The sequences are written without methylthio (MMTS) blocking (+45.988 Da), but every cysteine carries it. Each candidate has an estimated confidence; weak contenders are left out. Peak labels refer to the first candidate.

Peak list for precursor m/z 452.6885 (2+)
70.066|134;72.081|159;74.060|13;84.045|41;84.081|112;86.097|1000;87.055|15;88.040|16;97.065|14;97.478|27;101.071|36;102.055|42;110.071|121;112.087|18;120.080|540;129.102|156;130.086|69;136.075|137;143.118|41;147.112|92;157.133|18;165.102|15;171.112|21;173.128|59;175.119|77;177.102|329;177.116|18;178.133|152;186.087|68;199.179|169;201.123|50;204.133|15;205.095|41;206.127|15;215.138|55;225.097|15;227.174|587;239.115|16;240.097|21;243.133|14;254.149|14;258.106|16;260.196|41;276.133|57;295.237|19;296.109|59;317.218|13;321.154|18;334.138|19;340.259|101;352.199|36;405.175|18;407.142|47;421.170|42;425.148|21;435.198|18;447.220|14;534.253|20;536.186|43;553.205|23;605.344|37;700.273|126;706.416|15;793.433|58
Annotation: imm(F) 120.080; a2 177.102; y1-H2O 129.102; y5 700.273; imm(K-NH3) 84.081; y1 147.112; y1-NH3 130.086; y2 296.109; y3-H2O 407.142; imm(E) 102.055; b2 205.095; imm(E-H2O) 84.045; imm(Q) 101.071; y4 553.205; y3 425.148; int FQE 405.175
Best candidate: GFFQECK (confident)
Calculated mass: 903.3619 Da; Error: +0.6 ppm; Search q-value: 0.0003; Species: Saccharomyces cerevisiae; Precursor neutral mass: 903.362 Da; Stretches of unproven order: G1-F2

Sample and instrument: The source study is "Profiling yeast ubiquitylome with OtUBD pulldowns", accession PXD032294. The sample derives from Saccharomyces cerevisiae. The sample: material: whole cell lysate, affinity pulldown eluate; medium: YPD; time: mid-exponential phase. Proteolytic enzyme: trypsin. Spectra from Q Exactive.